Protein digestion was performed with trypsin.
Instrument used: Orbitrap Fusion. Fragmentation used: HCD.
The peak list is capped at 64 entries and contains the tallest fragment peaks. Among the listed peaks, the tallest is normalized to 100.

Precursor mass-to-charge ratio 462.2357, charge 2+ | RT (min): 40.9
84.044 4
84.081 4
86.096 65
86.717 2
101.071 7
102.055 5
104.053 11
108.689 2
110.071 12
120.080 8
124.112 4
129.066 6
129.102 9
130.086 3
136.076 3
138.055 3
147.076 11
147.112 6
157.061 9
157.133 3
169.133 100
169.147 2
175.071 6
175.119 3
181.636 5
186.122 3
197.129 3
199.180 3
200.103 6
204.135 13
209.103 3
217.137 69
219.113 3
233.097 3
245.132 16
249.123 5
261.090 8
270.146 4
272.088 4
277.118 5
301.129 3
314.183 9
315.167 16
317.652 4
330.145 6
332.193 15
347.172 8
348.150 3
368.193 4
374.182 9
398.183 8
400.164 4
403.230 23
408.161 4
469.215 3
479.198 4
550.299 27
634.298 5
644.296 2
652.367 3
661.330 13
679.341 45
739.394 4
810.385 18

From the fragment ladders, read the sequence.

With m/z 462.2357 and charge 2+, the precursor has a neutral mass of 922.457 Da.

The y series goes from the C-terminus, and its starting value is water plus a proton (19.018):
y1 147.112: +128.094 = K
y2 204.135: +57.023 = G
y3 332.193: +128.058 = Q
y4 403.230: +71.037 = A
y5 550.299: +147.069 = F
y6 679.341: +129.042 = E
y7 810.385: +131.044 = M
From the last y ion up to MH+: 113.08 = L/I

The matched sequence, LMEFAQGK, has a theoretical mass of 922.458 Da. Caveat: nothing in these steps tells L from I.

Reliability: confident
Peak identities: 84.044 = imm(E-18); 84.081 = imm(K-17); 86.096 = imm(L/I); 101.071 = imm(Q); 102.055 = imm(E); 104.053 = imm(M); 120.080 = imm(F); 129.102 = y1-18; 130.086 = y1-17; 147.112 = y1; 186.122 = y2-18; 200.103 = int AQ; 204.135 = y2; 217.137 = a2; 219.113 = int FA; 233.097 = int ME-28; 245.132 = b2; 249.123 = int EF-28; 261.090 = int ME; 277.118 = int EF; 314.183 = y3-18; 315.167 = y3-17; 332.193 = y3; 347.172 = int FAQ; 403.230 = y4; 408.161 = int MEF; 479.198 = int MEFA; 550.299 = y5; 661.330 = y6-18; 679.341 = y6; 810.385 = y7